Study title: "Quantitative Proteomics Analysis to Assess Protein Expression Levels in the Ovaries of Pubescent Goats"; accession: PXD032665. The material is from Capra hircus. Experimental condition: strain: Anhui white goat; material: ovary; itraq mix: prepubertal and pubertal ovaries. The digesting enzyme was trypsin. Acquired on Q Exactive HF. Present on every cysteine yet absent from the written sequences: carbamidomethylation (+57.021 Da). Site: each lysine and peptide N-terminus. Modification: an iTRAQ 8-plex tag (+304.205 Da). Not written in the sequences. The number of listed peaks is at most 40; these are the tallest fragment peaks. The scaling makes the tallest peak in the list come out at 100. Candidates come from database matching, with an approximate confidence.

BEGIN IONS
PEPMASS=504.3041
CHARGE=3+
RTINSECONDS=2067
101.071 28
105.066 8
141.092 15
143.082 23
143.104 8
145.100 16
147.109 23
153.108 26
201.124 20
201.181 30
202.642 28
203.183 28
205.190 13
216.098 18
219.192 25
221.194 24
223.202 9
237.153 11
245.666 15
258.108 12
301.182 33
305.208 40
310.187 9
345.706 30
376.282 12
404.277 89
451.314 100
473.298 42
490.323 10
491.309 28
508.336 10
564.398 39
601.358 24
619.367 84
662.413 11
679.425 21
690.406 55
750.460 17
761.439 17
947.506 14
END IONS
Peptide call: VSQAAADLK - firm
Formula: C52[13C]14H115N17[15N]2O20; Monoisotopic mass: 1509.8976 Da; Precursor mass error: -4.7 ppm; Share of listed intensity explained: 63%; Bond coverage: 8 of 8; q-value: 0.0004; Neutral mass: 1509.890 Da; Order not fixed by the main ion series: none
Explained peaks: Imm-Q (101.071), internal AA (143.082), internal SQ (216.098), internal AAD (258.108), tag ion (305.208), a1 (376.282), b1 (404.277), y1 (451.314), b2-H2O (473.298), b2 (491.309), y2 (564.398), b3-H2O (601.358), b3 (619.367), a4 (662.413), y3 (679.425), b4 (690.406), y4 (750.460), b5 (761.439), b7 (947.506)